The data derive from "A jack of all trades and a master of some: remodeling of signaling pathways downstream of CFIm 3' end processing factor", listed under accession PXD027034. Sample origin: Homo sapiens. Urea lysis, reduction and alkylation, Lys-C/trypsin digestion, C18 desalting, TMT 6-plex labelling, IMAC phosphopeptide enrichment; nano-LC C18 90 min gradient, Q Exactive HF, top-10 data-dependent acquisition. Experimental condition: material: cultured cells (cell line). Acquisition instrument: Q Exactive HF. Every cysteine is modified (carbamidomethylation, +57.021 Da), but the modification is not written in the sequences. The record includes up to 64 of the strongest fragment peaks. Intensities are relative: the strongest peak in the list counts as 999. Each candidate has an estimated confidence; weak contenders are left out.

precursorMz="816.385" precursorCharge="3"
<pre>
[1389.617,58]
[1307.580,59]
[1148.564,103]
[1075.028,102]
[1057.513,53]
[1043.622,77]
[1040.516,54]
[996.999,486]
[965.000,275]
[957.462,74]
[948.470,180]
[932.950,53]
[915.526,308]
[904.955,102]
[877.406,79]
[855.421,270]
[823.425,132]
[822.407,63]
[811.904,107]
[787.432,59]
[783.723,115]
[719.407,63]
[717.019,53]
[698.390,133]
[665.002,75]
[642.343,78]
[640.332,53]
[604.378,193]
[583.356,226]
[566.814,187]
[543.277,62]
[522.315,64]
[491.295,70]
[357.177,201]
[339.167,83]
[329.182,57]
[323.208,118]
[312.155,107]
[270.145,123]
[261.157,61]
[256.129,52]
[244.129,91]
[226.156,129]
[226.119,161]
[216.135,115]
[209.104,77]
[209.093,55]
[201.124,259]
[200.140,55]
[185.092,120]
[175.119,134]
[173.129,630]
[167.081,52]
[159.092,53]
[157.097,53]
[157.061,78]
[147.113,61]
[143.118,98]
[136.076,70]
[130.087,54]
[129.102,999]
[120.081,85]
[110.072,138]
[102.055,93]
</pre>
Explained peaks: 102.06 (immonium E), 129.10 (y1-18), 130.09 (y1-17), 147.11 (y1), 157.10 (int(SP-28)), 167.08 (int(SP-18)), 173.13 (a2), 185.09 (int(SP)), 201.12 (b2), 216.14 (int(DK-28)), 226.16 (int(KP)), 244.13 (int(DK)), 270.15 (b3-98), 312.16 (int(PVD)), 357.18 (b4-98), 491.30 (y4), 522.32 (y9(2+)), 604.38 (y5), 640.33 (b7-98), 719.41 (y6), 783.72 (parent-98(3+)), 811.90 (y14(2+)), 823.43 (y15-64(2+)), 855.42 (y15(2+)), 904.96 (y16(2+)), 915.53 (y8), 948.47 (y17(2+)), 965.00 (y18-64(2+)), 997.00 (y18(2+)), 1040.52 (y19(2+)), 1043.62 (y9), 1075.03 (y20-98(2+))
Best match: SIS(ph)SPSVSSETM(ox)DKPVDLSTRK - moderate, 75%; alternatively SISS(ph)PSVSSETM(ox)DKPVDLSTRK - very low, 20%
Too few site-determining ions to place the modification firmly.
Source protein: E3 SUMO-protein ligase RanBP2 (RANBP2, P49792)
Residues: 2802-2823
Taxon: Homo sapiens